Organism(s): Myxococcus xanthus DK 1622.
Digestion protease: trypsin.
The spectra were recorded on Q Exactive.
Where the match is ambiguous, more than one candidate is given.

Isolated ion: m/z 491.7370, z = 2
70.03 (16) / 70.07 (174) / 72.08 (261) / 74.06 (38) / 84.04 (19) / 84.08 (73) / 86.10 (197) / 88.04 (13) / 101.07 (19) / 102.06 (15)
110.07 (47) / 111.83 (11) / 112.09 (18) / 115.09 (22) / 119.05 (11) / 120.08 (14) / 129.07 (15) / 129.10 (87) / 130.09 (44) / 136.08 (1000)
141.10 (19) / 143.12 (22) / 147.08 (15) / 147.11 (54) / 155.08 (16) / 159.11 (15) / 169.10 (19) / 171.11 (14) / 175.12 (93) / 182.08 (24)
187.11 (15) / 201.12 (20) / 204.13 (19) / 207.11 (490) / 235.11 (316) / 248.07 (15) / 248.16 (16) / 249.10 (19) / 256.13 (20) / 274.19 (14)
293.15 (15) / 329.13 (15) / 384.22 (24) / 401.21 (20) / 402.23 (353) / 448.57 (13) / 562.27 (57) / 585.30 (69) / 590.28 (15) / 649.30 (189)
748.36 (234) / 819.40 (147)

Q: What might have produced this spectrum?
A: YAVSC(+57.02)PGTK
Estimated confidence: 99%

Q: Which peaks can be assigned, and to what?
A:
70.07	imm. P
72.08	imm. V
74.06	imm. T
84.08	imm. K-NH3
129.10	y1-H2O
130.09	y1-NH3
136.08	imm. Y
143.12	int. AV-CO
147.11	y1
155.08	int. PG
159.11	int. VS-CO
169.10	int. VS-H2O
171.11	int. AV
187.11	int. VS
207.11	a2
235.11	b2
248.07	int. SC(+57.02)
248.16	y2
256.13	int. PGT
384.22	y4-H2O
402.23	y4
562.27	y5
649.30	y6
748.36	y7
819.40	y8

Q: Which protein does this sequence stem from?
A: Lipoprotein (MXAN_2117, Q1DAI1), residues 84 to 92.